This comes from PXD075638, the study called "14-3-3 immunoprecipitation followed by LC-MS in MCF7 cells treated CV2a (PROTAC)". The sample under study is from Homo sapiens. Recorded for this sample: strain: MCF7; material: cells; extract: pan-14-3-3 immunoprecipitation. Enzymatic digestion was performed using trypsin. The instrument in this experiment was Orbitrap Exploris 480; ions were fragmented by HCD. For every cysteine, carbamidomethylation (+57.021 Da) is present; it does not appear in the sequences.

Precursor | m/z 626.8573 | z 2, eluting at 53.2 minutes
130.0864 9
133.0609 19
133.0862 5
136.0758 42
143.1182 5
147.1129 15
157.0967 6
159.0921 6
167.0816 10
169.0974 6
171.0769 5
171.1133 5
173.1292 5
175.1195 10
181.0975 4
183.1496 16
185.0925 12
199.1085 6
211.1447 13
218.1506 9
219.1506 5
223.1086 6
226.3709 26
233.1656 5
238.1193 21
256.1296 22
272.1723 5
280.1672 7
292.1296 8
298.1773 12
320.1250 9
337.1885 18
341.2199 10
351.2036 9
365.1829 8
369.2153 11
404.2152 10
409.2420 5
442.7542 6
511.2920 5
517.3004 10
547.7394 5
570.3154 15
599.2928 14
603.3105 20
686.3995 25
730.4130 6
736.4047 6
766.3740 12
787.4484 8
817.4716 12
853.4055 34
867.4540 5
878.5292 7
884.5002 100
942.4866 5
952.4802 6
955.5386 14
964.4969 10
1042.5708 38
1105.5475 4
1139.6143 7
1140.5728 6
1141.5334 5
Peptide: LPSAPTPLRPGF
Estimated probability: 99%
PTMs: none; Calculated monoisotopic mass: 1251.6976 Da; Mass error: +2.0 ppm; Intensity explained: 43%; Cleavages seen: 7 of 11; Species: Homo sapiens; Specificity: one end was not made by the enzyme
Identified fragments: 183.1496 [a2]; 211.1447 [b2]; 223.1086 [y2]; 238.1193 [int. PSA-H2O]; 256.1296 [int. PSA]; 280.1672 [b3-H2O]; 298.1773 [b3]; 341.2199 [a4]; 351.2036 [b4-H2O]; 369.2153 [b4]; 442.7542 [y8++]; 570.3154 [y11++]; 686.3995 [y6]; 787.4484 [y7]; 884.5002 [y8]; 955.5386 [y9]; 1042.5708 [y10]; 1139.6143 [y11]